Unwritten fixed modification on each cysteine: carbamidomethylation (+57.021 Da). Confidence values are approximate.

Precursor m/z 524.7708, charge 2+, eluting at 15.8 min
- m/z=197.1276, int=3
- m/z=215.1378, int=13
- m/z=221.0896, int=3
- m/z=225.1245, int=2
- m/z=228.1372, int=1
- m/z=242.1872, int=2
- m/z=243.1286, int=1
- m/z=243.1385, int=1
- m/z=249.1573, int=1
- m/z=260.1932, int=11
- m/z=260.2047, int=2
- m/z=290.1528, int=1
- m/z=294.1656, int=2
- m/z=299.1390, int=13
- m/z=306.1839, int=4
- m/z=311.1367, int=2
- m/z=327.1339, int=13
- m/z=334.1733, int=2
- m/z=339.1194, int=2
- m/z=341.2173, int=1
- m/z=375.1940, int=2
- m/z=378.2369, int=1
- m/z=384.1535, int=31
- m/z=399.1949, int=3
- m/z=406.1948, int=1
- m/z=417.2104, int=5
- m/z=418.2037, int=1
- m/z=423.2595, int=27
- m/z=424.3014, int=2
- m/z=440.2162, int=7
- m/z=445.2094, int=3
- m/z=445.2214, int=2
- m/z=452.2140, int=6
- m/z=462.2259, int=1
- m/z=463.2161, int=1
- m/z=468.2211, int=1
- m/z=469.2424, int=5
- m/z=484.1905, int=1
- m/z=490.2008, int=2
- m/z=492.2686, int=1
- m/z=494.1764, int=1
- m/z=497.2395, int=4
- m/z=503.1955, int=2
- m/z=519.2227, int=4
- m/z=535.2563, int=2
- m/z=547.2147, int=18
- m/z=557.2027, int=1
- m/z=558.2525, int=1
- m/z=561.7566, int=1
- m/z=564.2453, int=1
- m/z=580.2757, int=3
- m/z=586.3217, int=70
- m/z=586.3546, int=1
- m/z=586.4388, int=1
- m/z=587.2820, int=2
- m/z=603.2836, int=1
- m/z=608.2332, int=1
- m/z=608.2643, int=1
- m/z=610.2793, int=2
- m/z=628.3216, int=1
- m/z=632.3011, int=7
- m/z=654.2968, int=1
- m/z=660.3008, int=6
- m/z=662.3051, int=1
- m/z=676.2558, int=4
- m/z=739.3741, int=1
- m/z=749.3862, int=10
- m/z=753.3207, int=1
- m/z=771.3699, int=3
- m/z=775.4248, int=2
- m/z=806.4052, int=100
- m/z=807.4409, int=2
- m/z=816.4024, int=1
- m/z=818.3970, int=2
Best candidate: EIGYYYLK, confident, 99%
Intensity explained: 75%; Bonds covered: 5 of 7; Protein match: Dephospho-CoA kinase CAB5 (CAB5, Q03941); Residues: 102-109; Residues the ladder does not order: E1-I2, L7-K8
Peak labels: 215.1378 is a2, 221.0896 is int(GY), 225.1245 is b2-H2O, 242.1872 is y2-H2O, 260.1932 is y2, 299.1390 is int(YY-CO), 327.1339 is int(YY), 334.1733 is int(IGY), 375.1940 is y5++, 384.1535 is int(GYY), 423.2595 is y3, 440.2162 is int(YYL), 445.2094 is b4-H2O, 463.2161 is b4, 497.2395 is int(IGYY), 547.2147 is int(GYYY), 586.3217 is y4, 603.2836 is int(YYYL), 608.2643 is b5-H2O, 749.3862 is y5, 806.4052 is y6

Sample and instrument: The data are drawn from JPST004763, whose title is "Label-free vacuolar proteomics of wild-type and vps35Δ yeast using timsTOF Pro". Material from Saccharomyces cerevisiae was analysed. Recorded for this sample: strain: BY4741; material: isolated vacuoles; genotype: vps35 deletion; time: stationary phase. enzyme=trypsin. Instrument of acquisition: timsTOF Pro.